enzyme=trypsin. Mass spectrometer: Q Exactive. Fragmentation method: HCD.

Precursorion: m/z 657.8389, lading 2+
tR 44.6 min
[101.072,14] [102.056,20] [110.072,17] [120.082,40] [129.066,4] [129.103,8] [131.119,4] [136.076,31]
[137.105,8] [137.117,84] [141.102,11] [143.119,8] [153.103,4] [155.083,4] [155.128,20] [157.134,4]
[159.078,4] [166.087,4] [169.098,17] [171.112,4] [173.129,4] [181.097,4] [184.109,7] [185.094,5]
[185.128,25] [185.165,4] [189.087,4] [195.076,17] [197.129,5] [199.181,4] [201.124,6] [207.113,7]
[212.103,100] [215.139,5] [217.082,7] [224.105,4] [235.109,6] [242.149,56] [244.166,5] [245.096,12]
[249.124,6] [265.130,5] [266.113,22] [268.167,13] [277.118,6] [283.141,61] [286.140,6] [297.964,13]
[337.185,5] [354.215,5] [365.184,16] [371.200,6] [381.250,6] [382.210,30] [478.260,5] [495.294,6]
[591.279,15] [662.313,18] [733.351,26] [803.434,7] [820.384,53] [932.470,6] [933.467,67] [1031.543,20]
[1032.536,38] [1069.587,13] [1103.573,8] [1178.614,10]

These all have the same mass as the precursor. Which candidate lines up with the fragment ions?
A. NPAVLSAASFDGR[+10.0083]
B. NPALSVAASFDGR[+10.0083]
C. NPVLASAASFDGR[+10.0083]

A.

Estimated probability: 0.99
Explained peaks: 185.128: y1, 242.149: y2, 591.279: y5, 662.313: y6, 733.351: y7, 820.384: y8, 933.467: y9, 1032.536: y10, 1103.573: y11, 212.103: b2, 283.141: b3, 382.210: b4, 495.294: b5, 195.076: b2-NH3, 265.130: b3-H2O, 266.113: b3-NH3, 365.184: b4-NH3, 184.109: a2, 354.215: a4, 141.102: internal PA-CO, 143.119: internal AV-CO, 159.078: internal SA, 169.098: internal PA, 171.112: internal AV, 173.129: internal LS-CO, 201.124: internal LS, 207.113: internal SF-CO, 235.109: internal SF, 268.167: internal PAV, 381.250: internal PAVL, 120.082: imm F